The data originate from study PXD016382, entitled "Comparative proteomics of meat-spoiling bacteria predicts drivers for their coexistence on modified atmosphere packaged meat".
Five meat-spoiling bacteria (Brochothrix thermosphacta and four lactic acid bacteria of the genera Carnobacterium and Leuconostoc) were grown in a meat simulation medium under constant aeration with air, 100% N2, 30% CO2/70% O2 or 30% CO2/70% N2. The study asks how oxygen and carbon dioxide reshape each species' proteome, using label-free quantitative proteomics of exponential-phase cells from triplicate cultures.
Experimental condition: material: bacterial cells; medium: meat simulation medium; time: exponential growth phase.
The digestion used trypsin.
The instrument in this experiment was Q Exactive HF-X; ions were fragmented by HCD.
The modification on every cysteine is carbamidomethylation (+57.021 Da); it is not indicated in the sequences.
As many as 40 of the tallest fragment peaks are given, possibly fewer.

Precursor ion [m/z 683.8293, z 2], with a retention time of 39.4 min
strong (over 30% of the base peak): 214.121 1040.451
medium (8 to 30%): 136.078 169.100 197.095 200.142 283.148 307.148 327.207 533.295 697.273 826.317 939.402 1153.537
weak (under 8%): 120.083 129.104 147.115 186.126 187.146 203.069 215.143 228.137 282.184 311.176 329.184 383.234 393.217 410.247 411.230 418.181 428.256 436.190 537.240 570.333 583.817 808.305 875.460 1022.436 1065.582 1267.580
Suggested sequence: VNITLECTECK
Probability: 99%
Alternatives: -
Formula: C55H95N15O21S2
Calculated monoisotopic mass: 1365.6268 Da
Precursor mass error: +12.6 ppm
Matched intensity: 81%
Cleavages seen: 10 of 10
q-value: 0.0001
Precursor neutral mass: 1365.644 Da
Peak identities:
ion	m/z
y1	147.115
y2	307.148
y3	436.190
y4	537.240
y5	697.273
y6	826.317
y7	939.402
y8	1040.451
y9	1153.537
y10	1267.580
b2	214.121
b3	327.207
b4	428.256
y1-18	129.104
y3-18	418.181
y6-18	808.305
y8-18	1022.436
b2-17	197.095
b4-18	410.247
b4-17	411.230
a2	186.126
internal IT-28	187.146
internal NI-28	200.142
internal IT	215.143
internal NI	228.137
internal NIT-18	311.176
internal NIT	329.184